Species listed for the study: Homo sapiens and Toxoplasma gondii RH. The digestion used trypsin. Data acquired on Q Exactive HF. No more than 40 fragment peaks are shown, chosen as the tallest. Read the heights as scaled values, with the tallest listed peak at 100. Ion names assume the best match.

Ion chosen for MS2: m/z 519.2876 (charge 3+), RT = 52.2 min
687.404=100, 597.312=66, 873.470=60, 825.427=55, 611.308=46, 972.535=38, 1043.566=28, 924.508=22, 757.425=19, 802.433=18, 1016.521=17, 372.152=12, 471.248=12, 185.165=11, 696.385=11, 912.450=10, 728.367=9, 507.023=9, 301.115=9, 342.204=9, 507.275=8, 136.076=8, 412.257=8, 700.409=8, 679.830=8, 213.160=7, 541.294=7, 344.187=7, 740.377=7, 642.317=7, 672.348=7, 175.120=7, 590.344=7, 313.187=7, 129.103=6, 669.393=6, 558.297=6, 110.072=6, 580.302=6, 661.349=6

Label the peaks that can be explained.
590.344 y5; 687.404 y6; 802.433 y7; 873.470 y8; 972.535 y9; 1043.566 y10; 672.348 y13(2+); 213.160 b2; 129.103 y1-H2O; 669.393 y6-H2O; 185.165 a2; 301.115 int GDQ; 313.187 int PSK; 372.152 int GDQA; 412.257 int PSKV

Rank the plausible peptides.
VLGDQAVADPSKVEK
P(correct): 0.90
Lower-ranked matches: none

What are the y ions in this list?
y5, y6, y7, y8, y9, y10 and y13.

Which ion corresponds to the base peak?
The ion at m/z 687.404 is y6, corresponding to the last 6 residues (PSKVEK), charge 1+.

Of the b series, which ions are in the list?
b2.